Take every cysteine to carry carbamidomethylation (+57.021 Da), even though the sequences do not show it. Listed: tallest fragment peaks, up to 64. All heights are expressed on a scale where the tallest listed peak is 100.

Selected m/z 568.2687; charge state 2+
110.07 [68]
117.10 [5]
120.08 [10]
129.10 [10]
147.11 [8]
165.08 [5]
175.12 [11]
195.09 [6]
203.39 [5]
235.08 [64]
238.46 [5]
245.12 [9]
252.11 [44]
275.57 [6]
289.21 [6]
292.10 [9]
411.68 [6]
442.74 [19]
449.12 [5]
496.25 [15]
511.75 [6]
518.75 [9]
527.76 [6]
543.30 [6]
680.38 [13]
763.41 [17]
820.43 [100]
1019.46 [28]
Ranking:
1. NHGM[Oxidation]IASFSR, probability 90%
Molecular formula: C47H74N16O15S | Calculated mass: 1134.5240 Da | Explained intensity: 73% | Bond coverage: 4 of 9 | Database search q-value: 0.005 | Protein: Fructose-bisphosphate aldolase class 1 (fda, A0AA87NQC8) | Protein positions: 254-263
What each peak is: 820.43 (y8-CH4SO), 110.07 (imm(H)), 235.08 (b2-NH3), 252.11 (b2), 763.41 (y7-CH4SO), 496.25 (y4), 680.38 (y6), 175.12 (y1), 120.08 (imm(F)), 245.12 (y2-NH3), 292.10 (b3-NH3), 195.09 (internal HG)

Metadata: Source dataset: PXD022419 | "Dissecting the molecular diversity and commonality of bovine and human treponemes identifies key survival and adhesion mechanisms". Enzymatic digestion was performed using trypsin. Acquisition instrument: Q Exactive.